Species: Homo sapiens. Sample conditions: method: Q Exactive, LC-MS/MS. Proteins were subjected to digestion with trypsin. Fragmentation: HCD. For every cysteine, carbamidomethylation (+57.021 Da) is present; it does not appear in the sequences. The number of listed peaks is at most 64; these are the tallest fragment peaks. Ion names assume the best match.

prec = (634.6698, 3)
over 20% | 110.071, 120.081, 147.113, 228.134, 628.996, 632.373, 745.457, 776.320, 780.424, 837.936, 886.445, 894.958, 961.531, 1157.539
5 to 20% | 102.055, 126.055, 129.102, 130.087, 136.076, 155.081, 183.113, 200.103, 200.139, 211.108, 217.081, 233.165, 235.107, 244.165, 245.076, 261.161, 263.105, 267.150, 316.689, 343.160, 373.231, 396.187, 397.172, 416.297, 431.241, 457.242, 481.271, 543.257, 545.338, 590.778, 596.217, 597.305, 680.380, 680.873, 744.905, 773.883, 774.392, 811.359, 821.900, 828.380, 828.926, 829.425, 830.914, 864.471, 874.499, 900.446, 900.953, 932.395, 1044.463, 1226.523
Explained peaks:
102.055: E immonium
129.102: y1-H2O
130.087: y1-NH3
147.113: y1
200.139: a2
211.108: b2-NH3
217.081: internal-SE
228.134: b2
316.689: y5++
343.160: b3
373.231: y6++
396.187: b4-H2O
397.172: b4-NH3
416.297: y3
481.271: y8++
545.338: y4
628.996: p-NH3+++
632.373: y5
680.380: y11++
744.905: y12++
745.457: y6
780.424: y13++
811.359: b7-NH3
821.900: b14++
828.380: b7
828.926: y14-H2O++
829.425: y14-NH3++
837.936: y14++
874.499: y7
886.445: y15-NH3++
894.958: y15++
961.531: y8
1157.539: b10
Shortlist: {"LNDAERELSEISERLK": "secure"}
Elemental formula: C79H136N24O30; Error: +1.1 ppm; Matched intensity: 65%; Backbone bonds with an ion: 14 of 15; Species: Homo sapiens